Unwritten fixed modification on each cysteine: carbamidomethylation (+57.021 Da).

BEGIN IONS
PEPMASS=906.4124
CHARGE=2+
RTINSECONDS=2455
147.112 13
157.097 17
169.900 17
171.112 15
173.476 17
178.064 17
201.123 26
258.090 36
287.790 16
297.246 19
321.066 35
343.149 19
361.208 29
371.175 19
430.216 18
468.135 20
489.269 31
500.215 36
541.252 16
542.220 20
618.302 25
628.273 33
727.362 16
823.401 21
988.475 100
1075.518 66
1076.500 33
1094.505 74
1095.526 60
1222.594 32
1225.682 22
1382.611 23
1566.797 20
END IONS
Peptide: VGLCCFSPCIEQVDK (confident)
Monoisotopic mass: 1810.8052 Da | Precursor mass error: +2.8 ppm | Share of listed intensity explained: 48% | Bond coverage: 9 of 14 | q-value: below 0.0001 | Species: Saccharomyces cerevisiae | Precursor neutral mass: 1810.810 Da
Fragment annotation:
147.112,y1
157.097,b2
361.208,y3
371.175,int. PCI
430.216,b4
468.135,int. CCF
489.269,y4
500.215,int. PCIE
618.302,y5
628.273,int. PCIEQ
988.475,y8
1075.518,y9
1222.594,y10
1382.611,y11

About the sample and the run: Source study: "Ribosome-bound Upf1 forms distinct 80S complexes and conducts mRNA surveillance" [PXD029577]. This one is from Saccharomyces cerevisiae. Experimental condition: method: Orbitrap Fusion Lumos, C-terminal FLAG tag dataset. Protein digestion was performed with trypsin.